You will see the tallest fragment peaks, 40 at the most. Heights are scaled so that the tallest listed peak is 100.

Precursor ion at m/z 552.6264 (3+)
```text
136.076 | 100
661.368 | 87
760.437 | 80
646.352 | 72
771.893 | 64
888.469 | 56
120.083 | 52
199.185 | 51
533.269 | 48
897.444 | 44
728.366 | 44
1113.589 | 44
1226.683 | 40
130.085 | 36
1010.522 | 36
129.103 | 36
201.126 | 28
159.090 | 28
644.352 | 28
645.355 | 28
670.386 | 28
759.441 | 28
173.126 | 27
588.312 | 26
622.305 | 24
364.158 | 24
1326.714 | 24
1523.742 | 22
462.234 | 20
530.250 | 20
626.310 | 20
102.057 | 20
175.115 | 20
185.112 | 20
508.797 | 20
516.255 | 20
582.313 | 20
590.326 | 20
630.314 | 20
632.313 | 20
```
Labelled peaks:
462.23 → y4
533.27 → y5 +A
646.35 → y6 +L
759.44 → y7 +L
888.47 → y8 +E
508.80 → y9^2 +K
590.33 → y10^2 +Y
1326.71 → y11 +F
728.37 → y12^2 +E
771.89 → y13^2 +S
201.13 → b2 +LS
897.44 → b7
1010.52 → b8 +L
129.10 → y1-18
130.09 → y1-17
173.13 → a2
102.06 → E immonium
120.08 → F immonium
136.08 → Y immonium
Call: LSEFYKELLANNSK
Estimated confidence: 0.99
Next best: none
PTMs: none
Formula: C75H118N18O24
Precursor mass error: +0.4 ppm
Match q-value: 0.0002
Observed mass: 1654.857 Da
Residues the ladder does not order: N11-K14

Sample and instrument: Taxonomy: Cucumis melo var. momordica. Cleaved with trypsin. The data come from TripleTOF 5600.